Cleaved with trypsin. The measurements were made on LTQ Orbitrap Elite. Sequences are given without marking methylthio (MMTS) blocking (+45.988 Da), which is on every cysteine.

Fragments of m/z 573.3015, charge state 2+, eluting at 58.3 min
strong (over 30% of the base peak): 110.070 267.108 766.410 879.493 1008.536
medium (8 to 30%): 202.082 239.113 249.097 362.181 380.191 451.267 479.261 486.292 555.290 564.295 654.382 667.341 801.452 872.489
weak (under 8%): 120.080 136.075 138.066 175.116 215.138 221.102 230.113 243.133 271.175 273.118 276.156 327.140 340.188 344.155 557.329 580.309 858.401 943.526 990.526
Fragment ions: 175.116 y1; 451.267 y3; 580.309 y4; 667.341 y5; 766.410 y6; 879.493 y7; 1008.536 y8; 267.108 b2; 380.191 b3; 479.261 b4; 858.401 b7; 271.175 y2-NH3; 990.526 y8-H2O; 249.097 b2-H2O; 362.181 b3-H2O; 239.113 a2; 564.295 prec-H2O^2; 215.138 internal EL-CO; 243.133 internal EL; 110.070 imm(H); 136.075 imm(Y)
Plausible peptides:
1. HELVSEYLR [almost certain]
Modified residues: none
Elemental formula: C51H80N14O16
Calculated monoisotopic mass: 1144.5877 Da
Explained intensity: 78%
Backbone bonds with an ion: 8 of 8
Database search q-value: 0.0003
From protein: Uncharacterized protein (POCTA_138.1.T0090058, A0A8S1SCR8)
Observed mass: 1144.588 Da
Stretches of unproven order: none